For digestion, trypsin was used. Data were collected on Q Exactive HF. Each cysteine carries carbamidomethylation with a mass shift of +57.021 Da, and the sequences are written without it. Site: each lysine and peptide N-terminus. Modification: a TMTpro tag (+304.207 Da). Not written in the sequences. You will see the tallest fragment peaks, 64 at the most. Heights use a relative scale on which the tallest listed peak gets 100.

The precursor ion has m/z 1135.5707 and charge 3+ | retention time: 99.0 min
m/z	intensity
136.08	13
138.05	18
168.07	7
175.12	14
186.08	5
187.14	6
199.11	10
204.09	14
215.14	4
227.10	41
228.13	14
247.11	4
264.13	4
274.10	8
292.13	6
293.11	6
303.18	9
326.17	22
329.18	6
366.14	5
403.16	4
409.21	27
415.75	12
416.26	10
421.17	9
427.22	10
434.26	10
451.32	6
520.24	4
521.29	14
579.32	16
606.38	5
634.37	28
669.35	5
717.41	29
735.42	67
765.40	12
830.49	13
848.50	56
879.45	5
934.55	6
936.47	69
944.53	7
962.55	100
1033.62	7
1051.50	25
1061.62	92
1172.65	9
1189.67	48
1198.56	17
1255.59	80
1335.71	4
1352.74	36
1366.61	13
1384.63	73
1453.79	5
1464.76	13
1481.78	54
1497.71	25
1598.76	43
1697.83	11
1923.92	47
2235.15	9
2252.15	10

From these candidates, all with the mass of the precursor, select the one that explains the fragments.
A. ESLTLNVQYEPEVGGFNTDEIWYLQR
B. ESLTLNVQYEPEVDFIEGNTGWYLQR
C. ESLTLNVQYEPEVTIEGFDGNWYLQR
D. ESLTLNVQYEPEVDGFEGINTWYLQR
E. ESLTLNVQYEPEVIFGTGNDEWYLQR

Answer C: ESLTLNVQYEPEVTIEGFDGNWYLQR. Counting the matched b and y ions gives 18 for A, 18 for B, 25 for C, 18 for D and 18 for E.

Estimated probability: 99%
What each peak is: 175.12 is y1; 303.18 is y2; 416.26 is y3; 579.32 is y4; 765.40 is y5; 879.45 is y6; 936.47 is y7; 1051.50 is y8; 1198.56 is y9; 1255.59 is y10; 1384.63 is y11; 1497.71 is y12; 1598.76 is y13; 1697.83 is y14; 1923.92 is y16; 434.26 is b1; 521.29 is b2; 634.37 is b3; 735.42 is b4; 848.50 is b5; 962.55 is b6; 1061.62 is b7; 1189.67 is b8; 1352.74 is b9; 1481.78 is b10; 1366.61 is y11-H2O; 717.41 is b4-H2O; 830.49 is b5-H2O; 944.53 is b6-H2O; 1172.65 is b8-NH3; 1335.71 is b9-NH3; 1464.76 is b10-NH3; 606.38 is a3; 934.55 is a6; 1033.62 is a7; 1453.79 is a10; 187.14 is int LT-CO; 199.11 is int EP-CO; 215.14 is int LT; 227.10 is int EP; 228.13 is int LN; 264.13 is int QY-CO; 292.13 is int QY; 293.11 is int YE; 326.17 is int PEV; 329.18 is int TLN; 403.16 is int QYE-H2O; 421.17 is int QYE; 427.22 is int PEVT; 520.24 is int VQYE; 669.35 is int PEVTIE; 136.08 is Imm-Y